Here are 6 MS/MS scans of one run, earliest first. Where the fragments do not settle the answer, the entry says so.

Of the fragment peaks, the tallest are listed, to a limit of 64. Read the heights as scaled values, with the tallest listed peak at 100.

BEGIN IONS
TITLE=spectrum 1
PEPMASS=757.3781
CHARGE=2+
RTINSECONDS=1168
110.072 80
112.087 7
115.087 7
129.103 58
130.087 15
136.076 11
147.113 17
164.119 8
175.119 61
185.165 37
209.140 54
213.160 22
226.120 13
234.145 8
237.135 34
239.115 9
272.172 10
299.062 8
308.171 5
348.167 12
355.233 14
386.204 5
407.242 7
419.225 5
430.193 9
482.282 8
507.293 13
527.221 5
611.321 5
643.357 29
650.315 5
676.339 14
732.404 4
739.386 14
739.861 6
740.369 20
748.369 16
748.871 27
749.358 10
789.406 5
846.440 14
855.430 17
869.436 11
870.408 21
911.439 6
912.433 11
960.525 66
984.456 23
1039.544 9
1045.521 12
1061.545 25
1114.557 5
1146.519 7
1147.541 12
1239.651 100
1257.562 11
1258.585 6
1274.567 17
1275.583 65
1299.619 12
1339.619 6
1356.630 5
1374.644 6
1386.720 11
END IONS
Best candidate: GTDVREPDVSPQGR picked at isotope +1 - 0.20 or HTVDQTRPGAFER - 0.10 or other - 0.70
Fragment annotation (best match):
175.119	y1
643.357	y6
855.430	y8
984.456	y9
1239.651	y11
870.408	b8
740.369	y7-H2O
611.321	y11-H2O^2+
748.369	precursor-NH3^2+
112.087	imm R-NH3
748.871	precursor-NH3^2+ 13C

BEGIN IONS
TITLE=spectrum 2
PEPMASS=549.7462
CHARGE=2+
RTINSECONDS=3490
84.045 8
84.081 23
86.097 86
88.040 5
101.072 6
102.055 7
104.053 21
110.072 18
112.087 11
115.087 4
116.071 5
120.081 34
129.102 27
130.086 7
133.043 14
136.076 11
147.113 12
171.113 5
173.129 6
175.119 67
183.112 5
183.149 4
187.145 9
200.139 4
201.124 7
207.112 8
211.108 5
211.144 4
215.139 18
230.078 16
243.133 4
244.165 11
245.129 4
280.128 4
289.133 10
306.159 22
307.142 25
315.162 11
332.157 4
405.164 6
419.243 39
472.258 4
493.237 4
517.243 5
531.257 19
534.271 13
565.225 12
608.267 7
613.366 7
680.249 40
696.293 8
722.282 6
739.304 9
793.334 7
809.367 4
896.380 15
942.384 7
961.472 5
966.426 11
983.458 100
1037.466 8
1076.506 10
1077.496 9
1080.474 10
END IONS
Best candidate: DNLAEDIMR plus a sodium ion in place of a proton (+21.982 Da), site not determined - 0.90
Fragment annotation:
175.119	y1
306.159	y2
419.243	y3
534.271	y4
332.157	y5^2+
961.472	y8
565.225	b5
680.249	b6
793.334	b7
289.133	y2-NH3
517.243	y4-NH3
84.045	imm E-H2O
86.097	imm L/I
88.040	imm D
102.055	imm E
104.053	imm M
112.087	imm R-NH3

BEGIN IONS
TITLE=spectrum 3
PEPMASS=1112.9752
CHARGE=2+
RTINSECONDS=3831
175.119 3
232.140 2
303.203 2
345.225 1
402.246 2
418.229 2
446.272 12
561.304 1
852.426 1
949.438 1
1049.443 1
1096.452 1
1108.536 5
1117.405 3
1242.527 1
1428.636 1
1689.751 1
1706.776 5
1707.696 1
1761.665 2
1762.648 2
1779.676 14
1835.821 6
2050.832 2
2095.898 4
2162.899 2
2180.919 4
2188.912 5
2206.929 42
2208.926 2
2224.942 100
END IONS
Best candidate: EMEENFSVEAANYQDTIGR + a sodium ion in place of a proton (+21.982 Da) (site open) - 0.90
Fragment annotation:
175.119	y1
232.140	y2
345.225	y3
446.272	y4
561.304	y5
852.426	y7
1108.536	y10
1835.821	y16
2095.898	y18
1117.405	b9
1779.676	b15
2050.832	b18
949.438	y8-NH3
1761.665	b15-H2O
1762.648	b15-NH3
2224.942	precursor

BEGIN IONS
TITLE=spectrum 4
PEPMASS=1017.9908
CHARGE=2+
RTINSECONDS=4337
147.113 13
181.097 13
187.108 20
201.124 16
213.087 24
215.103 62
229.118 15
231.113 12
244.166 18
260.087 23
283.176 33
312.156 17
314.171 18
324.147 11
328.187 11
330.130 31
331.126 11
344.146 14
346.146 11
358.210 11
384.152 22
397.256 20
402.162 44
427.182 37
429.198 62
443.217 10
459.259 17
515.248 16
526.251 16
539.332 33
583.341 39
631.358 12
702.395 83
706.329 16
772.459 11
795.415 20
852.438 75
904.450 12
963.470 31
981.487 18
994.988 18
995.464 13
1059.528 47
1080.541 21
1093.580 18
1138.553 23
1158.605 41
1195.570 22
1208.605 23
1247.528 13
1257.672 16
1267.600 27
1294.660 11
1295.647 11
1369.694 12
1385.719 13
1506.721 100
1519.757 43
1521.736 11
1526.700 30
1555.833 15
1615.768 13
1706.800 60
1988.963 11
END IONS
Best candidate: VDVDVPDVDVEGPDWHLK picked at isotope +1 - 0.99
Chemical formula: C91H136N22O31 | Theoretical neutral mass: 2032.9742 Da | Intensity explained: 41% | Bonds covered: 12 of 17 | Order taken from the database: V1-D2, P6-V8, P13-D14, H16-L17
Fragment annotation:
147.113	y1
397.256	y3
583.341	y4
795.415	y6
852.438	y7
981.487	y8
1080.541	y9
1195.570	y10
1506.721	y13
215.103	b2
314.171	b3
429.198	b4
963.470	y8-H2O
187.108	a2
312.156	internal DVP
330.130	internal DVD
344.146	internal DVE
427.182	internal DVPD
443.217	internal VDVE
526.251	internal PDVDV

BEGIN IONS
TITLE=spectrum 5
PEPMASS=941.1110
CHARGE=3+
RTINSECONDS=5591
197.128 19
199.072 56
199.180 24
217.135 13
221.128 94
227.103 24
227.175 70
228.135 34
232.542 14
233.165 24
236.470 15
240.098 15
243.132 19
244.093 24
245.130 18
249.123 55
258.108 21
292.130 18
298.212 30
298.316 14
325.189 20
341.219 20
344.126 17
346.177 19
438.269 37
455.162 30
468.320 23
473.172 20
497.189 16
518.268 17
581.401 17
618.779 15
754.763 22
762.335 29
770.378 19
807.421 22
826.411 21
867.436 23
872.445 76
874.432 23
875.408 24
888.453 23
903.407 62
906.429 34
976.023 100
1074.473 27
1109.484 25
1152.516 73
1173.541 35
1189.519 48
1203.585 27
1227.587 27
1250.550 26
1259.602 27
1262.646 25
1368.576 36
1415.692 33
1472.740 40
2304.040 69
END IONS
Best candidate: unidentified

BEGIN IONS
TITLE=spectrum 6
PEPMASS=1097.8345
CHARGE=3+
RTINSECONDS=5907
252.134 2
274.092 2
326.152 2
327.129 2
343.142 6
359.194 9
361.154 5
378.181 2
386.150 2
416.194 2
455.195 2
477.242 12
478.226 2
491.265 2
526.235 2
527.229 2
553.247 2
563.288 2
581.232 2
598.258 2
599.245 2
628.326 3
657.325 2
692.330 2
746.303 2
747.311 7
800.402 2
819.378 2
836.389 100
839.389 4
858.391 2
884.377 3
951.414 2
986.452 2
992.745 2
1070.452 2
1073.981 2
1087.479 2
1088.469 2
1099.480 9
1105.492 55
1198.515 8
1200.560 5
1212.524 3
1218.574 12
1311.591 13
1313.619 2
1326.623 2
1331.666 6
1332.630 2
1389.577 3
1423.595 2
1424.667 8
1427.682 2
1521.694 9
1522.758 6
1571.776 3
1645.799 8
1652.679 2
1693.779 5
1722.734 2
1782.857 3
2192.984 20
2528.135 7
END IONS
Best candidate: SNTGGQAFPQC(cam)VFDHWQILPGDPFDNTSR - 0.90
Chemical formula: C145H207N41O46S | Theoretical neutral mass: 3290.4840 Da | Intensity explained: 56% | Bonds covered: 8 of 28 | Order taken from the database: S1-D14, W16-Q17, P20-G21, P23-D25, N26-R29
Fragment annotation:
477.242	y4
836.389	y7
951.414	y8
1105.492	y10
553.247	y10^2+
1218.574	y11
1331.666	y12
1645.799	y14
1782.857	y15
1087.479	y10-H2O
1088.469	y10-NH3
1200.560	y11-H2O
657.325	y12-H2O^2+
598.258	b7-H2O
599.245	b7-NH3
746.303	b8-NH3
386.150	internal PQC(cam)
747.311	internal PQC(cam)VFD

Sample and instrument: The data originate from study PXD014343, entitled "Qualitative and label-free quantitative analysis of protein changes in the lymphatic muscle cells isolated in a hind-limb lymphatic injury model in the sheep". organism=Ovis aries. Sample details: material: primary lymphatic muscle cells (cultured); medium: DMEM high glucose with 10% fetal bovine serum; pooling: cells pooled from three sheep by leg of origin. The proteins were cleaved with trypsin. The instrument was Q Exactive.